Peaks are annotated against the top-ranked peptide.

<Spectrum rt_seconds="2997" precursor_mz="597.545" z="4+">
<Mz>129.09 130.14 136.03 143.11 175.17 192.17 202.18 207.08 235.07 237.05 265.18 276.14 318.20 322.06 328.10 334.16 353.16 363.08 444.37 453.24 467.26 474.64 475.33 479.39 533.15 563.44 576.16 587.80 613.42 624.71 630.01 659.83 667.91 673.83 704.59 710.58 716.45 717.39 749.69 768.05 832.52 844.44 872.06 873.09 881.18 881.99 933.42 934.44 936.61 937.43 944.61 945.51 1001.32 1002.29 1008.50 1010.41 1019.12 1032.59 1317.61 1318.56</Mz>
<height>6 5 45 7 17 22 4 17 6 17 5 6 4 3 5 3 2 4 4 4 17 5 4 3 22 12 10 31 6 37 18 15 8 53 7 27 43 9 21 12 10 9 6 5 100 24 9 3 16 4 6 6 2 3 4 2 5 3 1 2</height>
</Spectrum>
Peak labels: y_1 +R (175.17); y_3 +LR (444.37); y_7 (933.42); y_7^2 (467.26); y_10 +KEQ (1318.56); y_10^2 (659.83); y_12^2 +TD (768.05); y_13^2 +E (832.52); y_14^2 +P (881.18); y_14^3 (587.80); b_2 +YT (265.18); y_14-H2O^2 (872.06); b_3-H2O (334.16); a_2 (237.05); imm(Y) (136.03); y_7 M+1 (934.44)
Potential peptides: {"YTSFQPETDKEQFLNDLRR": "99%"}
Calculated monoisotopic mass: 2386.1553 Da
Bonds covered: 8 of 18
Residues whose order the peaks leave open: Y1-T2, S3-Q5, T8-D9, K10-Q12, F13-D16, L17-R18

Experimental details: The specimen is from Xenopus laevis. Experimental condition: material: egg extract; extract: biotinylated H3.3 N-terminal tail peptide pull-down, streptavidin beads. Proteins were cut into peptides with trypsin. The instrument was Orbitrap Fusion, and the fragmentation method was HCD. Fragment m/z values are accurate only to about 0.5.